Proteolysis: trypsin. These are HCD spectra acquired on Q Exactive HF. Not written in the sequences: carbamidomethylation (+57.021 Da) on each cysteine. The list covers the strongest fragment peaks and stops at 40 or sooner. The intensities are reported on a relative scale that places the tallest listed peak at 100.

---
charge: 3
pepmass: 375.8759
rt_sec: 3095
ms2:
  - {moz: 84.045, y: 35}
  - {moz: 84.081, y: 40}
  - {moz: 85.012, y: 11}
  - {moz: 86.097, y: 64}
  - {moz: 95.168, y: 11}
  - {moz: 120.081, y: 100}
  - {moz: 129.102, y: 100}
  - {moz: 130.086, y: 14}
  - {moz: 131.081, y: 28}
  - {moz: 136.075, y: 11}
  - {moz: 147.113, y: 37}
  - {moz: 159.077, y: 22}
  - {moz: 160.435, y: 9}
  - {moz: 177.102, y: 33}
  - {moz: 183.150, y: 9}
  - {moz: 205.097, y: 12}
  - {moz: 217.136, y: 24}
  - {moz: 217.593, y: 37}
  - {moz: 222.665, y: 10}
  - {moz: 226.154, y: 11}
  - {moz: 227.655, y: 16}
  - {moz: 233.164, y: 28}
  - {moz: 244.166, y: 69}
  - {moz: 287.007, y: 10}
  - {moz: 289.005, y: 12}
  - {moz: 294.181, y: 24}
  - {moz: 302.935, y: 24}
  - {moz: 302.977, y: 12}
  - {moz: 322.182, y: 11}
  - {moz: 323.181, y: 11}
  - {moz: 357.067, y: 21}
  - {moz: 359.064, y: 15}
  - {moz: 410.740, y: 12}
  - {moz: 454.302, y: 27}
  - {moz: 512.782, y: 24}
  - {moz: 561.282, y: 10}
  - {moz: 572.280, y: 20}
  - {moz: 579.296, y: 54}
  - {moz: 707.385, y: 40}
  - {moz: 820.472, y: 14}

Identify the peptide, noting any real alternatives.
TGFIKGPMFK, secure

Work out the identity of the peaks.
147.113 (y1) | 294.181 (y2) | 579.296 (y5) | 707.385 (y6) | 820.472 (y7) | 410.740 (y7++) | 512.782 (y9++) | 159.077 (b2) | 129.102 (y1-H2O) | 130.086 (y1-NH3) | 131.081 (a2) | 177.102 (int(GF-CO)) | 205.097 (int(GF)) | 84.081 (Imm-K-NH3) | 86.097 (Imm-L/I) | 120.081 (Imm-F)

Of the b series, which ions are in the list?
b2.